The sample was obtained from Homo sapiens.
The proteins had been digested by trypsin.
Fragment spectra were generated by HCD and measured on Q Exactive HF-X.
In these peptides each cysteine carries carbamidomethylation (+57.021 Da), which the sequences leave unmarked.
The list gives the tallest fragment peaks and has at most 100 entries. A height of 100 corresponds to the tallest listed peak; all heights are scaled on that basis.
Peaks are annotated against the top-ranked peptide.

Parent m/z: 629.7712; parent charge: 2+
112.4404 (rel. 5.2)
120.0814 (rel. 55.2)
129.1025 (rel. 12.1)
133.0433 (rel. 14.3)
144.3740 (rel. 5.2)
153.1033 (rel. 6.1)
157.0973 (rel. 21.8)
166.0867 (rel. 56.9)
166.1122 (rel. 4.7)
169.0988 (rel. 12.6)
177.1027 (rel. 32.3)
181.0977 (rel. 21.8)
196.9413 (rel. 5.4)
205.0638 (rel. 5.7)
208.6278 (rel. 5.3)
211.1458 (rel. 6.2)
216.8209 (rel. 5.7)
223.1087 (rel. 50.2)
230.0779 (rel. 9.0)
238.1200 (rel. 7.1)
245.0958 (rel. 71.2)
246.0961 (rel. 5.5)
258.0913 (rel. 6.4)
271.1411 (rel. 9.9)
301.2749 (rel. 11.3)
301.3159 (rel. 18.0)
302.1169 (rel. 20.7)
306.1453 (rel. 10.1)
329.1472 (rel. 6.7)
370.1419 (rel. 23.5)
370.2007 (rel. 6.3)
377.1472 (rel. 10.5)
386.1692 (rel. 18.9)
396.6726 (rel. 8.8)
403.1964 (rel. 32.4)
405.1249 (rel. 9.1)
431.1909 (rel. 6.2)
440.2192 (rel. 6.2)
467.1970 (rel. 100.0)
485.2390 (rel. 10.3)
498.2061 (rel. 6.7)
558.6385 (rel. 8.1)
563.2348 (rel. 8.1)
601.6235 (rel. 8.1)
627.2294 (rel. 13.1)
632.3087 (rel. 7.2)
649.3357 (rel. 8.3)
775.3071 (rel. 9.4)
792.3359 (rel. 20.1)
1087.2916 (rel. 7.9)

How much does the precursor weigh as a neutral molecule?
Subtract 1.00728 from the m/z and multiply the result by 2: 1257.528 Da.

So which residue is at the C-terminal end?
F (phenylalanine).

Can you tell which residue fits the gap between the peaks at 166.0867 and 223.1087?
The two peaks differ by 57.0220; this matches glycine (G), residue mass 57.0215.

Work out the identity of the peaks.
- imm. F, 120.08
- a2, 129.10
- imm. C(cam), 133.04
- b2, 157.10
- y1, 166.09
- int(M(+15.99)G), 205.06
- y2, 223.11
- int(ND), 230.08
- int(PM(+15.99)), 245.10
- int(CP), 258.09
- int(GVN), 271.14
- int(PM(+15.99)G), 302.12
- y3-64, 306.15
- int(VND), 329.15
- y3, 370.14
- int(NDF), 377.15
- int(GVND), 386.17
- y4-64, 403.20
- int(CPM(+15.99)), 405.12
- y4, 467.20
- b5, 485.24
- y5, 627.23
- b6, 632.31
- b7-17, 775.31
- b7, 792.34

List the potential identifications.
VGVNDFCPM(+15.99)GF (0.85) or VGVNDFCP(+15.99)MGF (0.15)
Too few site-determining ions to place the modification firmly.

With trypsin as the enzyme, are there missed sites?
No site was missed.

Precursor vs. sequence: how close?
Since the calculated m/z is 629.7652, the error works out to +9.5 ppm.

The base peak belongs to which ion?
Peak at m/z 467.1970, assigned y4: the last 4 residues (PMGF), charge 1+.